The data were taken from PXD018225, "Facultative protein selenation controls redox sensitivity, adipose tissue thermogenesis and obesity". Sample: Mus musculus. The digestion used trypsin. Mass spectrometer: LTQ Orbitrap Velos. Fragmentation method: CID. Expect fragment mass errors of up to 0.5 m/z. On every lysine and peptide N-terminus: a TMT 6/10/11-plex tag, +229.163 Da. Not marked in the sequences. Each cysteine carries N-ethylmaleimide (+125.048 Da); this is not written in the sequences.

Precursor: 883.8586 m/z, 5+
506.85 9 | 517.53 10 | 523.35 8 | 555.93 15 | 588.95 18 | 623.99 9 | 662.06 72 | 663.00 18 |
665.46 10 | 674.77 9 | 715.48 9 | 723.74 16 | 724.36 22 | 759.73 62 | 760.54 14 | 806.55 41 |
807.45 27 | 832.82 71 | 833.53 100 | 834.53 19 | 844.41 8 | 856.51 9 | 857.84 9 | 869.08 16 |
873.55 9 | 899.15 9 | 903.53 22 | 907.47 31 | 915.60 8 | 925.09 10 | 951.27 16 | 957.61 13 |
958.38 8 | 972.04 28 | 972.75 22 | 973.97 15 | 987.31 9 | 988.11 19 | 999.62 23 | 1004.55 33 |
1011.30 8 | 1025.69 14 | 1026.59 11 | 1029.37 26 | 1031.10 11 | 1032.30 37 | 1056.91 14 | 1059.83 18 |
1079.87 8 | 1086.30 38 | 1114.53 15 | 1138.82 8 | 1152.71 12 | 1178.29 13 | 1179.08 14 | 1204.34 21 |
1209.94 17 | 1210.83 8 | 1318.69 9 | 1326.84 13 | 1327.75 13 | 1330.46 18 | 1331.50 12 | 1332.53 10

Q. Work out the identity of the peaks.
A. y2+ at 523.35, y4+ at 806.55, y9++ at 662.06, y15++ at 999.62, y18++ at 1178.29, y21++ at 1326.84, b7++ at 623.99, b10++ at 759.73, b11++ at 832.82, b15++ at 1031.10, b16++ at 1059.83, b17++ at 1152.71, b18++ at 1209.94, b4-NH3+ at 903.53, y4+ isotope at 807.45

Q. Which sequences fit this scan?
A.
* KIGYNPDTVAFVPISGWNGDNM[Oxidation]LEPSANM[Oxidation]PWFK (very strong, 99%)